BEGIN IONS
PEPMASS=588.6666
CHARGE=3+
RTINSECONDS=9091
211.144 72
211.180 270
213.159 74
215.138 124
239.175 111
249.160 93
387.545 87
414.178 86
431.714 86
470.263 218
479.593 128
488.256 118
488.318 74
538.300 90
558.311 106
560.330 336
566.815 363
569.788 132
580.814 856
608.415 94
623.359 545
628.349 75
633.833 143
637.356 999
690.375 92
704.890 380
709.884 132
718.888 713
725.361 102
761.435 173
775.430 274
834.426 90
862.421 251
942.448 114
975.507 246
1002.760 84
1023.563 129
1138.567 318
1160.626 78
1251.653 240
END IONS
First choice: GLKPVIHYDHLYLVP (90%)
Modified residues: none
Calculated mass: 1762.9770 Da
Precursor mass error: +0.5 ppm
Matched intensity: 50%
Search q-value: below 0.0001
Taxon: Chlorobaculum tepidum
Neutral mass: 1762.978 Da
Explained peaks:
mz,ion
215.14,y2
608.42,b6
1023.56,b9
1160.63,b10
580.81,b10++
637.36,b11++
718.89,b12++
775.43,b13++
1138.57,y9-H2O
569.79,y9-H2O++
1251.65,y10-H2O
628.35,b11-H2O++
709.88,b12-H2O++
213.16,internal-VI
725.36,internal-PVIHYD

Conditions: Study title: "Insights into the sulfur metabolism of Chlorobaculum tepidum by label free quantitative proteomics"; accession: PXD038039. The sample under study is from Chlorobaculum tepidum TLS. Experimental condition: material: whole cell lysate; time: 40 hours post incubation. The digest was prepared with trypsin. Fragmentation mode: HCD.